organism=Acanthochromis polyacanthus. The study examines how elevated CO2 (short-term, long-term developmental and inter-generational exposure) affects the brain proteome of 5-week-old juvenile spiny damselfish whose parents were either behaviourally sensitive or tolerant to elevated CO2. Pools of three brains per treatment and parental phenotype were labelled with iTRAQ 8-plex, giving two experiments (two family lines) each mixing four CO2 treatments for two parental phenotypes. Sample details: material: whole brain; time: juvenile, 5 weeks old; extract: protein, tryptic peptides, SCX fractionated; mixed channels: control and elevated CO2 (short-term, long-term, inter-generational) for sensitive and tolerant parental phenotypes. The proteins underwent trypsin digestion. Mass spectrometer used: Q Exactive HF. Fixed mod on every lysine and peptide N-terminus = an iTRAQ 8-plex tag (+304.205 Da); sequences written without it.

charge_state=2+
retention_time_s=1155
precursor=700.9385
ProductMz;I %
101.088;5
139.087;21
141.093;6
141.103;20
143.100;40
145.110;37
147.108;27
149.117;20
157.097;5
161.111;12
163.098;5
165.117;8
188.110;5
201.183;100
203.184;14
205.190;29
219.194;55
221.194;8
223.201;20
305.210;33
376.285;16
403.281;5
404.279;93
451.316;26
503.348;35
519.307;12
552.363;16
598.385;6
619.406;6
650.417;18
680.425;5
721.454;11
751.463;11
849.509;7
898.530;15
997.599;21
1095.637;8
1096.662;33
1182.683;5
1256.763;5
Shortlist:
- VVFAQTK [very strong]
Modified residues: only the fixed ones | Molecular formula: C51[13C]14H109N15[15N]2O16 | Mass error: -1.7 ppm | Bonds covered: 6 of 6 | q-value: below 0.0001 | From protein: Triosephosphate isomerase (A0A3Q1F0Y5) | Position in protein: 141-147 | Precursor neutral mass: 1399.862 Da | Order not fixed by the main ion series: none
Fragment annotation:
305.21  whole tag
376.29  a1+
404.28  b1+
451.32  y1+
503.35  b2+
552.36  y2+
650.42  b3+
680.43  y3+
721.45  b4+
751.46  y4+
849.51  b5+
898.53  y5+
997.60  y6+